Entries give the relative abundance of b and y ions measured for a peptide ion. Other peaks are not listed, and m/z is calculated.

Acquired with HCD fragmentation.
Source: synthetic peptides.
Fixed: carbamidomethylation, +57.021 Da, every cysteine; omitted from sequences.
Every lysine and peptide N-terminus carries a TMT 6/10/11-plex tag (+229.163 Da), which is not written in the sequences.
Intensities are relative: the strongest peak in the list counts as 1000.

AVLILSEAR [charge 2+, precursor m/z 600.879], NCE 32
    175.119 690 <y1+>
    246.156 700 <y2+>
    301.207 490 <b1+>
    375.199 40 <y3+>
    400.276 470 <b2+>
    462.231 130 <y4+>
    513.360 730 <b3+>
    575.315 230 <y5+>
    626.444 1000 <b4+>
    688.399 290 <y6+>
    739.528 670 <b5+>
    801.483 610 <y7+>
    826.560 330 <b6+>
    900.551 630 <y8+>
    955.603 520 <b7+>
    1026.640 380 <b8+>

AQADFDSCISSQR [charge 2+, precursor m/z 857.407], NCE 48
    175.119 780 <y1+>
    301.207 1000 <b1+>
    303.178 150 <y2+>
    390.210 110 <y3+>
    429.266 670 <b2+>
    477.242 110 <y4+>
    500.303 230 <b3+>
    590.326 70 <y5+>
    615.330 820 <b4+>
    750.356 30 <y6+>
    762.398 80 <b5+>
    837.388 190 <y7+>
    877.425 290 <b6+>
    952.415 10 <y8+>
    964.457 70 <b7+>
    1099.484 40 <y9+>
    1124.488 20 <b8+>

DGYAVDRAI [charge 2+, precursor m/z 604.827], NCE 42
    132.102 150 <y1+>
    203.139 120 <y2+>
    345.197 390 <b1+>
    359.240 800 <y3+>
    402.219 240 <b2+>
    474.267 60 <y4+>
    503.761 250 <b7++>
    539.280 60 <b8++>
    565.282 600 <b3+>
    573.336 60 <y5+>
    636.319 1000 <b4+>
    644.373 100 <y6+>
    735.387 300 <b5+>
    807.436 60 <y7+>
    850.414 450 <b6+>
    864.457 780 <y8+>

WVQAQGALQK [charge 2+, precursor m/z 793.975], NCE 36
    376.276 470 <y1+>
    416.250 1000 <b1+>
    504.334 370 <y2+>
    515.318 600 <b2+>
    617.418 300 <y3+>
    643.377 540 <b3+>
    688.456 140 <y4+>
    714.414 310 <b4+>
    745.477 490 <y5+>
    842.472 260 <b5+>
    873.536 260 <y6+>
    899.494 160 <b6+>
    944.573 440 <y7+>
    970.531 260 <b7+>
    1072.631 350 <y8+>
    1083.615 190 <b8+>
    1171.700 420 <y9+>
    1211.673 120 <b9+>

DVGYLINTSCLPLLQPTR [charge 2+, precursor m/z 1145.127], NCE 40
    175.119 170 <y1+>
    276.167 10 <y2+>
    345.197 1000 <b1+>
    373.219 260 <y3+>
    444.266 280 <b2+>
    501.287 680 <b3+>
    614.362 80 <y5+>
    664.350 780 <b4+>
    727.446 30 <y6+>
    777.434 560 <b5+>
    824.499 250 <y7+>
    890.518 250 <b6+>
    937.583 80 <y8+>
    1004.561 130 <b7+>
    1097.614 60 <y9+>
    1105.609 50 <b8+>
    1184.646 110 <y10+>
    1192.641 20 <b9+>
    1285.693 100 <y11+>
    1352.672 50 <b10+>
    1399.736 190 <y12+>
    1465.756 40 <b11+>
    1512.820 130 <y13+>
    1625.904 70 <y14+>
    1788.977 20 <b14+>
    1845.989 60 <y16+>
    1945.057 50 <y17+>

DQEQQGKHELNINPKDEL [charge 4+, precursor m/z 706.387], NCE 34
    132.102 20 <y1+>
    345.197 200 <b1+>
    415.745 90 <y5++>
    470.589 430 <b8+++>
    473.256 110 <b2+>
    513.604 670 <b9+++>
    551.298 320 <b10+++>
    589.313 1000 <b11+++>
    602.298 190 <b3+>
    627.007 100 <b12+++>
    636.851 320 <b7++>
    665.022 190 <b13+++>
    697.373 60 <b14+++>
    705.380 140 <b8++>
    730.357 100 <b4+>
    733.429 90 <y4+>
    769.902 110 <b9++>
    826.444 70 <b10++>
    830.482 650 <y5+>
    858.415 30 <b5+>
    883.465 230 <b11++>
    940.007 40 <b12++>
    944.525 200 <y6+>
    997.029 50 <b13++>
    1057.609 40 <y7+>
    1171.652 30 <y8+>

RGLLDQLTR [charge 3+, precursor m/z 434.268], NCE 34
    175.119 230 <y1+>
    193.639 40 <b1++>
    222.150 40 <b2++>
    276.167 90 <y2+>
    278.692 30 <b3++>
    335.234 40 <b4++>
    389.251 130 <y3+>
    392.748 1000 <b5++>
    456.777 350 <b6++>
    513.319 160 <b7++>
    517.309 380 <y4+>
    563.843 90 <b8++>
    632.336 180 <y5+>
    745.420 30 <y6+>
    784.488 20 <b5+>
    912.546 20 <b6+>
    915.526 10 <y8+>